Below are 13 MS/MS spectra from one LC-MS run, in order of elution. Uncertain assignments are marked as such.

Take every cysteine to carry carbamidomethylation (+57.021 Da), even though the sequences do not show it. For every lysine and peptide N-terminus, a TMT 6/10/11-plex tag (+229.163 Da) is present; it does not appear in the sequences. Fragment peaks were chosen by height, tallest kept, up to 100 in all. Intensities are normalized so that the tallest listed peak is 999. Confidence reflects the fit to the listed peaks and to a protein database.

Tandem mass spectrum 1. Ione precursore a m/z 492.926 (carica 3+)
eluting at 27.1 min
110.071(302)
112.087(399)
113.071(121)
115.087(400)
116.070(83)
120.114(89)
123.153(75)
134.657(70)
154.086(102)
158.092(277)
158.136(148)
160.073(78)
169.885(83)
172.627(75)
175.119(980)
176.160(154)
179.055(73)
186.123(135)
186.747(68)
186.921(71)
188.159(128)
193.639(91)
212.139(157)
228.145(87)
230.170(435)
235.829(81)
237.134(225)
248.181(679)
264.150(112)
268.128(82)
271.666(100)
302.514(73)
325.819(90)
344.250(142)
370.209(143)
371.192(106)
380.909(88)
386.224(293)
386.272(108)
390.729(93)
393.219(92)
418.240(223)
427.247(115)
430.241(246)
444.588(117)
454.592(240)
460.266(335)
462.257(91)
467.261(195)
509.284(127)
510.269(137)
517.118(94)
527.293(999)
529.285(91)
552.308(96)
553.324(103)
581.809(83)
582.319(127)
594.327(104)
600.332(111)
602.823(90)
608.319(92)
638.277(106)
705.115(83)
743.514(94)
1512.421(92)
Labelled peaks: 527.293: y5, 175.119: y1, 230.170: cleaved tag, 112.087: immonium R-NH3, 460.266: parent-H3PO4³⁺, 158.092: y1-NH3, 430.241: y4, 510.269: y5-NH3, 509.284: y5-H2O, 264.150: y5²⁺, 386.272: b1, 271.666: b3-H3PO4²⁺, 390.729: y7²⁺, 193.639: b1²⁺, 228.145: y2-H2O
Candidate: RS[+79.9663]SGPRPPSAR, 50% / RSS[+79.9663]GPRPPSAR, 50%
Species: Homo sapiens

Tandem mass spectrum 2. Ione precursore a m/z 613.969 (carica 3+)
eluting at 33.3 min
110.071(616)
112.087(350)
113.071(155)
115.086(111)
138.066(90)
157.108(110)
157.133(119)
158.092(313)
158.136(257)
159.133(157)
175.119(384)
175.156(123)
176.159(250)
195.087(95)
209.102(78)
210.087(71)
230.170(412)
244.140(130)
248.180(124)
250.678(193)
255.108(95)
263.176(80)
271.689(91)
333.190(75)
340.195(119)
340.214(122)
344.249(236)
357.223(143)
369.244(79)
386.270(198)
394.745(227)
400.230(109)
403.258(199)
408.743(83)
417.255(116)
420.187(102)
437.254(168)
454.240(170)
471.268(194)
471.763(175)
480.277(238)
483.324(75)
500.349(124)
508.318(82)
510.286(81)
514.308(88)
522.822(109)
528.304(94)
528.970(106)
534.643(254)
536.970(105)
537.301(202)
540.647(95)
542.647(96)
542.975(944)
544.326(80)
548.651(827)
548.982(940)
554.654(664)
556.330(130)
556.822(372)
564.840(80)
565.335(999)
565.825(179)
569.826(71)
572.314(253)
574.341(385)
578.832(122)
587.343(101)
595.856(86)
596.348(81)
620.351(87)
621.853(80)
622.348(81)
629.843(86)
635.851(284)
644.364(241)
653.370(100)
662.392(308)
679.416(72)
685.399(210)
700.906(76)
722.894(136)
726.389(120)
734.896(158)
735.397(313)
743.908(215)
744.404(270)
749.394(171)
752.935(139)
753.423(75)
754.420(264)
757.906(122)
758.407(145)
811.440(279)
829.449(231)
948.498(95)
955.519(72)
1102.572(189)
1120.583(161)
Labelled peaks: 110.071: immonium H, 230.170: cleaved tag, 175.119: y1, 112.087: immonium R-NH3, 158.092: y1-NH3, 572.314: y5-H3PO4, 644.364: b10-H3PO4²⁺, 480.277: b7-H3PO4²⁺, 685.399: y6-H3PO4, 386.270: b1, 471.268: y4-H3PO4, 437.254: b6-NH3²⁺, 357.223: y3-H3PO4, 244.140: y2-H3PO4, 340.214: b4-NH3²⁺, 417.255: b5²⁺, 157.108: y1-H2O, 587.343: b9-H3PO4²⁺, 271.689: b2²⁺, 408.743: b5-NH3²⁺, 263.176: b2-NH3²⁺, 700.906: b11-H3PO4²⁺, 679.416: b4-NH3
Candidate: RRPGHGS[+79.9663]LTNIS[+79.9663]R, 99%
Theoretical neutral mass: 1838.8869 Da
Explained intensity: 24%
Species: Homo sapiens

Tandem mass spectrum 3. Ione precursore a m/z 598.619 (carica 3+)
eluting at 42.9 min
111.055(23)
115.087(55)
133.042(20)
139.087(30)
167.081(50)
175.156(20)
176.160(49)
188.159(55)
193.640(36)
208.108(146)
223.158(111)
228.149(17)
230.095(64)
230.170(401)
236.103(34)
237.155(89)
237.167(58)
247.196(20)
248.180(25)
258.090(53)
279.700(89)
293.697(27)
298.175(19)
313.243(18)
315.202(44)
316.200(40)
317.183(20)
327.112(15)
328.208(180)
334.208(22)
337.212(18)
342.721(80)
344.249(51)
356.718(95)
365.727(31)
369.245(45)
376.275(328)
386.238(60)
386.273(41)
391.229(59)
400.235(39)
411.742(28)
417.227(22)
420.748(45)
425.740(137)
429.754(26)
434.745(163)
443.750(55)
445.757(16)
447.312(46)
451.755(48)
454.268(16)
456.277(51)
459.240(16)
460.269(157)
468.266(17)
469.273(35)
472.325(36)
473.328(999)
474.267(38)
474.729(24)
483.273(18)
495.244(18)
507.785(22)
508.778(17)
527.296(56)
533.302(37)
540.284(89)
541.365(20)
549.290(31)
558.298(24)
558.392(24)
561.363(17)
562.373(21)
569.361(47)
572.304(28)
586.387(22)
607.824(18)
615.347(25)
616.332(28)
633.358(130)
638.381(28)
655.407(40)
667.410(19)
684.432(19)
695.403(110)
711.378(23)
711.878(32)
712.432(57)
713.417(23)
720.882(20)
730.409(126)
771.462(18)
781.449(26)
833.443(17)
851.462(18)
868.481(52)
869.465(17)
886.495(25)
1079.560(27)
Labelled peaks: 473.328: y2, 230.170: cleaved tag, 376.275: y1, 328.208: b4-H3PO4²⁺, 633.358: y3, 730.409: y4, 356.718: b5-H3PO4²⁺, 237.155: b2²⁺, 230.095: internal PC-CO, 237.167: y2²⁺, 712.432: b5-H3PO4, 258.090: internal PC, 456.277: b2-NH3, 569.361: b3-NH3, 386.273: b1, 655.407: b4-H3PO4, 400.235: b6-H3PO4²⁺, 193.640: b1²⁺, 616.332: y3-NH3, 293.697: b3²⁺, 615.347: y3-H2O, 558.392: a3, 586.387: b3, 133.042: immonium C(cam), 317.183: y3²⁺, 228.149: b2-H2O²⁺
Candidate: RSLS[+79.9663]GSS[+79.9663]PCPK, 80% / RSLSGS[+79.9663]S[+79.9663]PCPK, 10% / RSLS[+79.9663]GS[+79.9663]SPCPK, 5%
Species: Homo sapiens

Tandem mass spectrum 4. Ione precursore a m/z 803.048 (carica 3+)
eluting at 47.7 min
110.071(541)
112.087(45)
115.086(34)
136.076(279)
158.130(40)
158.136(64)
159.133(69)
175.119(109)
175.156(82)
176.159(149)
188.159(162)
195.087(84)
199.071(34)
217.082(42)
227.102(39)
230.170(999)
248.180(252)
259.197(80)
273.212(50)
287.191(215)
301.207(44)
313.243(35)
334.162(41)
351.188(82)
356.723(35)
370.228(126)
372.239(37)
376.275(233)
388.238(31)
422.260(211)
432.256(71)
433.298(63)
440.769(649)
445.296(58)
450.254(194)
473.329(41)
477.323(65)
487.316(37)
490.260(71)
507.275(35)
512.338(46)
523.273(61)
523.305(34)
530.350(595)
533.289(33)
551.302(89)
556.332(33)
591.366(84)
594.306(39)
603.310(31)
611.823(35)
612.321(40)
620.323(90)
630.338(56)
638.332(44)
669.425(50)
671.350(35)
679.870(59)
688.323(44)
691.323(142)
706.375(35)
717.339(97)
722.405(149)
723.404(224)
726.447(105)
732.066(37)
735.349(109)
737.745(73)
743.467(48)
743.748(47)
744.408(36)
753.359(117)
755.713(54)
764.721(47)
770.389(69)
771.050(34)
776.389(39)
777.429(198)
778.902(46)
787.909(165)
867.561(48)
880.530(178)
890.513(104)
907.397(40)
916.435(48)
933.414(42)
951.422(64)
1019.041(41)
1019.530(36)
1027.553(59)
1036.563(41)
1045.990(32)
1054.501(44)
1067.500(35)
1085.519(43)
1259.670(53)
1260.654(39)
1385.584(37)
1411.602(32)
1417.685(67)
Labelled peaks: 230.170: cleaved tag, 440.769: y6²⁺, 530.350: y3, 110.071: immonium H, 136.076: immonium Y, 376.275: y1, 287.191: b1, 422.260: a2, 450.254: b2, 880.530: y6, 753.359: b5, 735.349: b5-H2O, 726.447: y5-NH3, 620.323: b4-H2O, 551.302: b3, 195.087: internal HG, 351.188: internal HGR, 259.197: a1, 432.256: y6-NH3²⁺, 770.389: parent-H3PO4³⁺, 951.422: b7-H3PO4, 433.298: y2, 679.870: y10²⁺, 630.338: y9²⁺, 1259.670: y9, 669.425: y4-NH3, 743.467: y5, 778.902: y12-H3PO4²⁺, 512.338: y3-H2O, 112.087: immonium R-NH3, 638.332: b4, 217.082: internal TD, 372.239: y5²⁺, 523.305: a3, 199.071: internal TD-H2O, 533.289: b3-H2O
Candidate: GYTSDS[+79.9663]EVYTDHGRPGK, 98%
Theoretical neutral mass: 2406.1259 Da
Explained intensity: 58%
Species: Homo sapiens

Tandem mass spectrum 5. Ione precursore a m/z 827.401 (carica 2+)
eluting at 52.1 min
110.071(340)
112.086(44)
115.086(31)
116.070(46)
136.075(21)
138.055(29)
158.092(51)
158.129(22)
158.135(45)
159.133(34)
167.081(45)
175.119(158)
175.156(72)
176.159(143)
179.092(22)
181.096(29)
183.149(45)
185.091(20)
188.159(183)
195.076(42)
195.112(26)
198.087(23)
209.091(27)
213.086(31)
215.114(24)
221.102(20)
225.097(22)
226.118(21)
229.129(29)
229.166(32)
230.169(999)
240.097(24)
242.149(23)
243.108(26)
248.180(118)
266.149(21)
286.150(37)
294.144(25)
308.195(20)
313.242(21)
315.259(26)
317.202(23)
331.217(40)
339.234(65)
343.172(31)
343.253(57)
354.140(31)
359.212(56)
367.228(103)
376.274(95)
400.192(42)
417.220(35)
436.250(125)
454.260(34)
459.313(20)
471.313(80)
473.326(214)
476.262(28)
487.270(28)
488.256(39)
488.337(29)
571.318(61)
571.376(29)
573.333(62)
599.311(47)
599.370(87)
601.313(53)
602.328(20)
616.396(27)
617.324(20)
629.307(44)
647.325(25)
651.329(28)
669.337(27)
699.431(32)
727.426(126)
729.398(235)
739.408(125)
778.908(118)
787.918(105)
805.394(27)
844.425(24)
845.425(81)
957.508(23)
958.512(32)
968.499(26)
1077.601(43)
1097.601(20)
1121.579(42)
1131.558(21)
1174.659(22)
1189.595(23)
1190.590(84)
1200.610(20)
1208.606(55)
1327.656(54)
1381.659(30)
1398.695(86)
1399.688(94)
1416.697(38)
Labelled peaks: 230.169: cleaved tag, 110.071: immonium H, 729.398: y8, 175.119: y1, 436.250: b2-H3PO4, 367.228: b1, 339.234: a1, 158.092: y1-NH3, 599.311: b3-H3PO4, 112.086: immonium R-NH3, 400.192: y5-NH3, 488.256: y6, 286.150: y3-NH3, 417.220: y5, 343.172: y4-NH3, 229.129: y2-NH3, 243.108: internal AGGG, 844.425: y9, 1189.595: y12-H3PO4, 957.508: y10, 136.075: immonium Y
Candidate: HS[+79.9663]YIDLQAGGGAR, 98%
Theoretical neutral mass: 1652.7875 Da
Explained intensity: 40%
Species: Homo sapiens

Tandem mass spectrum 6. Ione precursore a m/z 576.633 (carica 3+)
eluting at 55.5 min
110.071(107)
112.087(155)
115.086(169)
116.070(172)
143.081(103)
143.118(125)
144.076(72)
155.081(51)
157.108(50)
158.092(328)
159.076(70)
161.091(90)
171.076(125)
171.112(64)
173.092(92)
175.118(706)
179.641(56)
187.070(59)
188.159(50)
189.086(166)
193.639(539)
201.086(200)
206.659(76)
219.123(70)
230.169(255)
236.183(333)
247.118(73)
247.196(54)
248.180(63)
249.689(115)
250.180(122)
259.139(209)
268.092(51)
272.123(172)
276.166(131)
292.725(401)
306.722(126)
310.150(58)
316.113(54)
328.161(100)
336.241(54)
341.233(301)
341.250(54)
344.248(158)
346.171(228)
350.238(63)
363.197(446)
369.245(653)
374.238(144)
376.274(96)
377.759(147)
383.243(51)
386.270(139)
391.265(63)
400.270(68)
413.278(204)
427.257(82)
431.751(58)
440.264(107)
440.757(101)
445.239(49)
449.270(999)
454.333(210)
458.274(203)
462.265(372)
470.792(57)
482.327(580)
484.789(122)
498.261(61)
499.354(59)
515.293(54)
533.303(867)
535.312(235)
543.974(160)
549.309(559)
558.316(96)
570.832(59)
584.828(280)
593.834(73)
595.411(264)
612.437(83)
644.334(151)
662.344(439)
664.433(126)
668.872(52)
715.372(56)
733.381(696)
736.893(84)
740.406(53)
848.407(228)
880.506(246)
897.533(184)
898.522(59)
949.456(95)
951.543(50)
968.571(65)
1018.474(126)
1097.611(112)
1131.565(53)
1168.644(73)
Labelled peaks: 449.270: b6-H3PO4²⁺, 533.303: y5, 175.118: y1, 733.381: y7, 482.327: b2-NH3, 549.309: b8-H3PO4²⁺, 193.639: b1²⁺, 363.197: y3, 662.344: y6, 462.265: y4, 158.092: y1-NH3, 341.233: b4-H3PO4²⁺, 584.828: b9-H3PO4²⁺, 595.411: b3-NH3, 230.169: cleaved tag, 346.171: y3-NH3, 848.407: y8, 259.139: y2-NH3, 201.086: internal AE, 897.533: b6-H3PO4, 272.123: internal AEA, 189.086: internal ST, 543.974: parent-H3PO4³⁺, 112.087: immonium R-NH3, 644.334: y6-H2O, 386.270: b1, 276.166: y2, 306.722: b3²⁺, 1018.474: y10-H3PO4, 143.118: internal AV-CO, 171.076: internal ST-H2O, 250.180: b2²⁺, 484.789: b7-H3PO4²⁺, 1097.611: b8-H3PO4, 949.456: y9, 173.092: internal AE-CO, 161.091: internal ST-CO, 612.437: b3, 1168.644: b9-H3PO4, 159.076: internal DA-CO, 968.571: b7-H3PO4, 171.112: internal AV, 498.261: b6²⁺, 187.070: internal DA, 499.354: b2, 715.372: y7-H2O, 316.113: internal DAE, 515.293: y5-H2O, 1131.565: y11-H3PO4, 157.108: y1-H2O, 445.239: y4-NH3
Candidate: RLLS[+79.9663]TDAEAVSTR, 95%
Theoretical neutral mass: 1726.8818 Da
Explained intensity: 67%
Species: Homo sapiens

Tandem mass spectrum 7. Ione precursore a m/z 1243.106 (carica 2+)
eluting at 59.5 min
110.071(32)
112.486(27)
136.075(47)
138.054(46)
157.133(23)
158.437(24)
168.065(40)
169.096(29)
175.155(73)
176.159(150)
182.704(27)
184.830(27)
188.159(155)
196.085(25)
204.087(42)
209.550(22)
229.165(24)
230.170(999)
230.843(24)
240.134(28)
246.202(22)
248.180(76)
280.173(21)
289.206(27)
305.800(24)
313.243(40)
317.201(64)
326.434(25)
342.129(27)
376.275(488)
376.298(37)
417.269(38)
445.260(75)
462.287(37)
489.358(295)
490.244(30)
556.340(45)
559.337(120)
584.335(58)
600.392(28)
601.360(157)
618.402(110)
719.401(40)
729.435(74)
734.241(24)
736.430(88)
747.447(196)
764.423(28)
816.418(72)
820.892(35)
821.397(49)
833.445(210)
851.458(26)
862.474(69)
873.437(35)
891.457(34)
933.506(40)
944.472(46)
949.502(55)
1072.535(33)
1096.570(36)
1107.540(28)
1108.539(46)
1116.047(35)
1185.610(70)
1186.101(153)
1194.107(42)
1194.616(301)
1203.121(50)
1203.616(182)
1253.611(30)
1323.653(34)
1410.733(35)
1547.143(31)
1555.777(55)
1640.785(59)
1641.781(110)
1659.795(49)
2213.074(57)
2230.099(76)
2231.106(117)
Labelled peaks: 230.170: cleaved tag, 376.275: y1, 489.358: y2, 833.445: b5-H2O, 747.447: y4, 601.360: b3, 1641.781: b14-H3PO4+i, 618.402: y3, 736.430: a4, 445.260: b2, 729.435: y4-H2O, 862.474: y5, 317.201: b1, 1640.785: b14-H3PO4, 584.335: b3-NH3, 949.502: y6, 821.397: b14-H3PO4²⁺+i, 136.075: immonium Y, 1194.107: parent-H3PO4²⁺, 417.269: a2, 820.892: b14-H3PO4²⁺, 891.457: b6-NH3, 1253.611: b10-NH3, 600.392: y3-H2O, 764.423: b4, 289.206: a1, 851.458: b5
Candidate: SQRYSGAYGAS[+79.9663]VSDEELK, 90%
Theoretical neutral mass: 2484.1939 Da
Explained intensity: 54%
Species: Homo sapiens

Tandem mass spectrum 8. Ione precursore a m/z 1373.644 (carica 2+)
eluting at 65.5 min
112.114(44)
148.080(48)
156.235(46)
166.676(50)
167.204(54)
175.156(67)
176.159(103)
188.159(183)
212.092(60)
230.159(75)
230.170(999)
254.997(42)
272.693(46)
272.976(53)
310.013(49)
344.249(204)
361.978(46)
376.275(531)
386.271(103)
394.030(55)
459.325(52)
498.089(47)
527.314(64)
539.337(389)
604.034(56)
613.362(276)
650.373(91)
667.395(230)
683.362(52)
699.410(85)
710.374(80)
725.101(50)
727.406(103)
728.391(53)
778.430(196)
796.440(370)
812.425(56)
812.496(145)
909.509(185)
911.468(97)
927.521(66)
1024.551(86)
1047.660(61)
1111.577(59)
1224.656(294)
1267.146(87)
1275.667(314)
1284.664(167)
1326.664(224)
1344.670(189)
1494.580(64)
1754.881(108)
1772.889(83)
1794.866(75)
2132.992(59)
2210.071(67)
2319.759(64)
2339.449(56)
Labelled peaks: 230.170: cleaved tag, 376.275: y1, 539.337: y2, 796.440: y4, 1224.656: y8, 613.362: b4-H2O, 667.395: y3, 778.430: y4-H2O, 727.406: b5-H2O, 386.271: b1, 911.468: y5, 650.373: y3-NH3, 1024.551: y6, 927.521: b7-H3PO4, 527.314: b3-NH3, 1111.577: y7, 728.391: b5-NH3, 459.325: a2
Candidate: RTGSNIS[+79.9663]GASS[+79.9663]DISLDEQYK, 30% / RTGSNIS[+79.9663]GAS[+79.9663]SDISLDEQYK, 20% / RTGSNISGAS[+79.9663]S[+79.9663]DISLDEQYK, 15% / RTGS[+79.9663]NISGASS[+79.9663]DISLDEQYK, 10%

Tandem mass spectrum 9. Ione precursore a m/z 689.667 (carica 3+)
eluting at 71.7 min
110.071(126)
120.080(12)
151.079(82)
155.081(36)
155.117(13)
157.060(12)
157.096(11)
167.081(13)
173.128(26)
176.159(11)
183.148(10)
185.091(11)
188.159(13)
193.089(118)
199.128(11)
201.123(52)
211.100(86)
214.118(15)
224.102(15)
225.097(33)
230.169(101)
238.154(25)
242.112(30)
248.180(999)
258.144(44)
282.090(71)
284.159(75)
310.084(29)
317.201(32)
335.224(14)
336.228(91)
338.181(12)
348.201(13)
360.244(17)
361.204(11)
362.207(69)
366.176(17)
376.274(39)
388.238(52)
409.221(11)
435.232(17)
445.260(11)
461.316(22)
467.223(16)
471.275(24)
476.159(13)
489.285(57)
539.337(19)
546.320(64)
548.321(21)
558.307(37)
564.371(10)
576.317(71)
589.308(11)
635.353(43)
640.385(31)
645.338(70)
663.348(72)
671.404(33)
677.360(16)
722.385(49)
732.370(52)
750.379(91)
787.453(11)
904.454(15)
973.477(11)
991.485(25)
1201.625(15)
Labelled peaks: 110.071: immonium H, 230.169: cleaved tag, 750.379: b6, 663.348: b5, 576.317: b4, 645.338: b5-H2O, 489.285: b3, 388.238: b2, 201.123: y2-H3PO4, 732.370: b6-H2O, 722.385: a6, 635.353: a5, 558.307: b4-H2O, 317.201: b1, 242.112: internal SPG, 991.485: b9, 471.275: b3-H2O, 548.321: a4, 360.244: a2, 435.232: internal SPLH, 677.360: internal PLHSLE, 467.223: internal HSLE, 904.454: b8, 1201.625: b11, 224.102: internal SPG-H2O, 348.201: internal PLH, 338.181: internal LHS, 973.477: b9-H2O, 589.308: internal PGSPLH
Candidate: SATSSSPGSPLHSLETS[+79.9663]L, 50% / SATSSSPGSPLHS[+79.9663]LETSL, 25% / SATSSSPGSPLHSLET[+79.9663]SL, 20%

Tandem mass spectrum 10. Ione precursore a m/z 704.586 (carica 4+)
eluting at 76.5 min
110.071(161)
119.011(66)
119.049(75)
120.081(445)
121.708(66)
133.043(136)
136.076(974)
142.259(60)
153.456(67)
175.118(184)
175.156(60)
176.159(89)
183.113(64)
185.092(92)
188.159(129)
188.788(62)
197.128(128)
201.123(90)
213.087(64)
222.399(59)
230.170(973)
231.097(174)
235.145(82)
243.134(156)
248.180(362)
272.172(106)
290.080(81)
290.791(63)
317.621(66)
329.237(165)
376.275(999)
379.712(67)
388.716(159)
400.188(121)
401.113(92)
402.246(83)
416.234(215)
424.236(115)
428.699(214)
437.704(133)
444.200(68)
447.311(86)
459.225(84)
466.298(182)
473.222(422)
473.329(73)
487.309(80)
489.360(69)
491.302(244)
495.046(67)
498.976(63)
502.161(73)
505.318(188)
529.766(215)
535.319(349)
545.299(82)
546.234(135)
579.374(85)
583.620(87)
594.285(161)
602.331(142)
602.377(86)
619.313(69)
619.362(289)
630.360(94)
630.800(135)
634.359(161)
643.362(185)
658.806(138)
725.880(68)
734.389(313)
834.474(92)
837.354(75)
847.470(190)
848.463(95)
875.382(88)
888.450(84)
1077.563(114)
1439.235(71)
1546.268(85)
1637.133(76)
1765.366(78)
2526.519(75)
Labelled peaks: 376.275: y1, 136.076: immonium Y, 230.170: cleaved tag, 473.222: b7²⁺, 535.319: b3-H3PO4, 734.389: y4, 619.362: y3, 491.302: y2, 529.766: b8²⁺, 428.699: b6-H2O²⁺, 847.470: y5, 466.298: b2, 231.097: internal TE, 329.237: b1, 594.285: b9²⁺, 110.071: immonium H, 388.716: b6-H3PO4²⁺, 243.134: internal LE, 602.331: y3-NH3, 658.806: b10²⁺, 133.043: immonium C(cam), 437.704: b6²⁺, 400.188: b5-H2O²⁺, 424.236: y5²⁺, 1077.563: y7, 185.092: internal PS, 201.123: internal VT, 545.299: b9-H3PO4²⁺, 290.080: internal EC, 213.087: internal TE-H2O, 183.113: internal VT-H2O
Candidate: VHS[+79.9663]PSGALEECYVTEIDQDK, 95% / VHSPS[+79.9663]GALEECYVTEIDQDK, 5%
Theoretical neutral mass: 2814.3189 Da
Explained intensity: 59%
Species: Homo sapiens

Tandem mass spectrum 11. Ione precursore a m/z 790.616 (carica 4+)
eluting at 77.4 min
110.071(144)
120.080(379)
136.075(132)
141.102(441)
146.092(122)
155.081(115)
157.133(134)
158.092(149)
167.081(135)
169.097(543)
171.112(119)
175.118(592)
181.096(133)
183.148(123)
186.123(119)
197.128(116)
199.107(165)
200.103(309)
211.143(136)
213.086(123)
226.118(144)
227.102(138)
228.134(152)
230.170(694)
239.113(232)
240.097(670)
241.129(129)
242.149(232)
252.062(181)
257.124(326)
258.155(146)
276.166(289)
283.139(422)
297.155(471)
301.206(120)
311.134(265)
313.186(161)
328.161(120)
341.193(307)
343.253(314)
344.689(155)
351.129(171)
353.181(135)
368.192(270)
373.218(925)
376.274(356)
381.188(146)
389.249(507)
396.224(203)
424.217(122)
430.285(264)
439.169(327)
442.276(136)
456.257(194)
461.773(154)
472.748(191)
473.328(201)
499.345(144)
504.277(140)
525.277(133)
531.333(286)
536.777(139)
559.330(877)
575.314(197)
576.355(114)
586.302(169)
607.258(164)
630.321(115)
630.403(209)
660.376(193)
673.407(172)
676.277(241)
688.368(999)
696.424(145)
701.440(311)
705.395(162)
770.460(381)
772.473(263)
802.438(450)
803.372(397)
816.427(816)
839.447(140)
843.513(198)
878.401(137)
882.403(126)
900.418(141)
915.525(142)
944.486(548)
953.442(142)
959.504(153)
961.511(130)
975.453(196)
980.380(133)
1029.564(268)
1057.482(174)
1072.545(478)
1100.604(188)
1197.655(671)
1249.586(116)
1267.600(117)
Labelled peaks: 688.368: b4, 373.218: y3, 559.330: b3, 816.427: b5, 230.170: cleaved tag, 175.118: y1, 944.486: b6, 1072.545: b7, 297.155: internal PAQ, 343.253: b1, 276.166: y2, 531.333: a3, 368.192: internal APAQ, 430.285: b2, 456.257: y4-H3PO4, 660.376: a4, 313.186: internal QAL, 158.092: y1-NH3, 258.155: y2-H2O, 328.161: internal QQA, 630.321: y6-H3PO4
Candidate: ISEEQQQLQQALAPAQAS[+79.9663]SNSST[+79.9663]PTR, 40% / ISEEQQQLQQALAPAQASS[+79.9663]NSST[+79.9663]PTR, 35%

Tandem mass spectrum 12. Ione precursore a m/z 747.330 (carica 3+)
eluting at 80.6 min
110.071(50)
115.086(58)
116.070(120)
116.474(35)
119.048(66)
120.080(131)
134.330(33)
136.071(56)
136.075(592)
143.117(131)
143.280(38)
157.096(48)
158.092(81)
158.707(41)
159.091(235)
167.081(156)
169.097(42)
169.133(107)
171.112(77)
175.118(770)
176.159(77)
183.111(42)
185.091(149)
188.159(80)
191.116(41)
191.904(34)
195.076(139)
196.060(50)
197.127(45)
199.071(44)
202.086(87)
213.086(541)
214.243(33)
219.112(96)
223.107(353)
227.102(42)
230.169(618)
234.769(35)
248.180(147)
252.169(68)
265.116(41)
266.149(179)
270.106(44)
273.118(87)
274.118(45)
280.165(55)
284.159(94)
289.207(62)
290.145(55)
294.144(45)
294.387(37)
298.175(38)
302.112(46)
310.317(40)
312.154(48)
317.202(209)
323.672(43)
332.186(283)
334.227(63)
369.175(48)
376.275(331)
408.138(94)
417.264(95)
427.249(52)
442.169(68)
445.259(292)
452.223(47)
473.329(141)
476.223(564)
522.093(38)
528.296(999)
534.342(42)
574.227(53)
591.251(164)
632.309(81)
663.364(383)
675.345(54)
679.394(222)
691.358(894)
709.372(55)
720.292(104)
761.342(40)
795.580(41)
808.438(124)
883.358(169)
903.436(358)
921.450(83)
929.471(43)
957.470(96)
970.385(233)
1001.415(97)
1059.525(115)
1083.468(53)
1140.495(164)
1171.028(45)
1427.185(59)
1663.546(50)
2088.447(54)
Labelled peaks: 528.296: b3-H3PO4, 691.358: b4-H3PO4, 175.118: y1, 230.169: cleaved tag, 136.075: immonium Y, 476.223: y3, 213.086: internal PD, 903.436: b6-H3PO4, 445.259: b2, 159.091: immonium W, 970.385: y7, 317.202: b1, 883.358: y6, 1140.495: y9, 591.251: y4, 185.091: internal PD-CO, 143.117: internal GL-CO, 1059.525: b8-H3PO4, 720.292: y5, 1001.415: b6, 417.264: a2, 408.138: internal YED, 273.118: y2-NH3, 158.092: y1-NH3, 171.112: internal GL, 289.207: a1, 290.145: y2, 1083.468: y8, 574.227: y4-NH3, 427.249: b2-H2O, 369.175: internal PDVG, 157.096: internal VG, 312.154: internal PDV, 302.112: internal DW, 274.118: internal DW-CO
Candidate: SQT[+79.9663]YPDVGLSYEDWDR, 99%
Theoretical neutral mass: 2238.9673 Da
Explained intensity: 61%
Species: Homo sapiens

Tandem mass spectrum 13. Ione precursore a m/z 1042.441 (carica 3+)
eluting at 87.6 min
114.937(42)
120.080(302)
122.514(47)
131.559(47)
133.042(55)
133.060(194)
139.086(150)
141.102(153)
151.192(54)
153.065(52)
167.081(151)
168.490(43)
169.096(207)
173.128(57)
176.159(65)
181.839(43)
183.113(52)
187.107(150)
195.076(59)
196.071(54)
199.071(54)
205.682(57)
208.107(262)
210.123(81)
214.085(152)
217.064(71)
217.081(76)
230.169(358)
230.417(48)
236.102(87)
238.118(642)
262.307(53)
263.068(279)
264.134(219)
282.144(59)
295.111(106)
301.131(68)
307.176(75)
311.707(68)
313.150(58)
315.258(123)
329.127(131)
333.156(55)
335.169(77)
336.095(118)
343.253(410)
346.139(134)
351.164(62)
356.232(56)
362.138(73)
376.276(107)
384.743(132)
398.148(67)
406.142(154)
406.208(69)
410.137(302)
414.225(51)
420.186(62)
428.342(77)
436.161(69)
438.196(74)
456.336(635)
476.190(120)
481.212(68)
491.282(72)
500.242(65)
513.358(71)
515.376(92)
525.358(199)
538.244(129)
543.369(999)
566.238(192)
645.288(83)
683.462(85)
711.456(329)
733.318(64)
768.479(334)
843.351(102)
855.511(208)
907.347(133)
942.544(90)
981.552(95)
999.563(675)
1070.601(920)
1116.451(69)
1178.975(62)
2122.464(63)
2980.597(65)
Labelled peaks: 543.369: b3, 1070.601: b10, 999.563: b9, 456.336: b2, 343.253: b1, 230.169: cleaved tag, 768.479: b6, 711.456: b5, 410.137: internal FM[+15.9949]D, 120.080: immonium F, 263.068: internal M[+15.9949]D, 264.134: internal PPS-H2O, 855.511: b7, 169.096: internal PA, 525.358: b3-H2O, 133.060: y1, 141.102: internal PA-CO, 329.127: internal PAC, 315.258: a1, 336.095: internal PAS[+79.9663], 295.111: internal FM[+15.9949], 981.552: b9-H2O, 515.376: a3, 942.544: b8, 683.462: a5, 645.288: internal PPSSEF, 428.342: a2, 217.081: internal SE, 362.138: internal M[+15.9949]DV, 282.144: internal PPS, 313.150: internal SPAG, 133.042: immonium C(cam), 199.071: internal SE-H2O
Candidate: LLSPAGSSGAPAS[+79.9663]PACSS[+79.9663]PPSSEFM[+15.9949]DVN, 35% / LLSPAGSSGAPAS[+79.9663]PACSSPPS[+79.9663]SEFM[+15.9949]DVN, 15% / LLSPAGSSGAPAS[+79.9663]PACSSPPSS[+79.9663]EFM[+15.9949]DVN, 15% / LLSPAGSSGAPASPACSS[+79.9663]PPS[+79.9663]SEFM[+15.9949]DVN, 5%

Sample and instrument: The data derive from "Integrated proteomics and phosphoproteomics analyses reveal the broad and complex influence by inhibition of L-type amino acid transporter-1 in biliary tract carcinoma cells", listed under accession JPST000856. Sampled organism(s): Homo sapiens. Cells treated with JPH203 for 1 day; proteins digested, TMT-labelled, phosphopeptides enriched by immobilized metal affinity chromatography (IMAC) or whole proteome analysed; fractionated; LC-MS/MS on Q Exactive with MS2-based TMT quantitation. Recorded for this sample: strain: KKU-100; material: biliary tract cancer cells; extract: IMAC phosphopeptide enrichment. The digest was prepared with trypsin. Acquisition instrument: Q Exactive.